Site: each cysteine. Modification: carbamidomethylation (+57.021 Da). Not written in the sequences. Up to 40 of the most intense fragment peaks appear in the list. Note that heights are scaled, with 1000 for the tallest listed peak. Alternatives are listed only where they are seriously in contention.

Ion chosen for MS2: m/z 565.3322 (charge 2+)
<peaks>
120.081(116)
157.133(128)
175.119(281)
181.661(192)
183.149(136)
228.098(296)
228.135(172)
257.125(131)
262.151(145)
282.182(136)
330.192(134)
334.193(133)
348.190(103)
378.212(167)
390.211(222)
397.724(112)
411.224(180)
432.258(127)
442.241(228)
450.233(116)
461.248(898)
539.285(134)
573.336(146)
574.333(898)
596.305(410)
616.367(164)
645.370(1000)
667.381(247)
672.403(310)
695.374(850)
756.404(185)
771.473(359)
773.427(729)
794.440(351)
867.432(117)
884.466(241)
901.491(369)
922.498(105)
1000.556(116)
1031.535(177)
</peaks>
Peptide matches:
#1 SSALVVNQLAK	probable
Precursor mass error: -0.4 ppm; Backbone bonds with an ion: 3 of 10; Species: Mycobacterium tuberculosis; Neutral mass: 1128.650 Da
What each peak is: b3-H2O+ = 228.098 | y5+ = 573.336 | y6+ = 672.403 | y7+ = 771.473

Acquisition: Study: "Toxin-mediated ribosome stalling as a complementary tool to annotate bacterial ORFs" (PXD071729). Taxon: Mycobacterium tuberculosis H37Rv. For digestion, trypsin was used. Data were collected on Orbitrap Eclipse.